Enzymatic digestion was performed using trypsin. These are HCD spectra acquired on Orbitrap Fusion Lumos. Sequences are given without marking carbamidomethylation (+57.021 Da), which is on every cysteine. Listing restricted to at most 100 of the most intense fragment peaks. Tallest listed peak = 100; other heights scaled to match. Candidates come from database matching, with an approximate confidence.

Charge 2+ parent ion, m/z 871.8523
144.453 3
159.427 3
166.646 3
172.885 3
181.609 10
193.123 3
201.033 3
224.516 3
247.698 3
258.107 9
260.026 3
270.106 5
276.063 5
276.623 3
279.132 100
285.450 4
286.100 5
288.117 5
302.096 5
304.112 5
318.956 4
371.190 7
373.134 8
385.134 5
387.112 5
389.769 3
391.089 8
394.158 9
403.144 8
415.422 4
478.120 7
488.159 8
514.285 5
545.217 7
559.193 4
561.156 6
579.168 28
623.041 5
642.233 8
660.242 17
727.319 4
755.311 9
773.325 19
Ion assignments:
279.132,y2 +PY
394.158,y3 +D
288.117,b3 +TDA
403.144,b4 +D
545.217,b6 +AA
660.242,b7 +D
773.325,b8 +L
270.106,b3-H2O
385.134,b4-H2O
642.233,b7-H2O
755.311,b8-H2O
258.107,ADA internal
276.063,DC internal
286.100,TSD-H2O internal
302.096,DAD internal
304.112,TSD internal
371.190,AADL internal
373.134,DADA internal
391.089,DCD internal
478.120,SDCD internal
Candidate peptides:
* TDADAADLITSDCDPY 90%
Modified residues: only the fixed ones; Formula: C71H107N17O32S; Precursor mass error: -5.1 ppm; Intensity explained: 67%; Peptide ends: one end was not made by the enzyme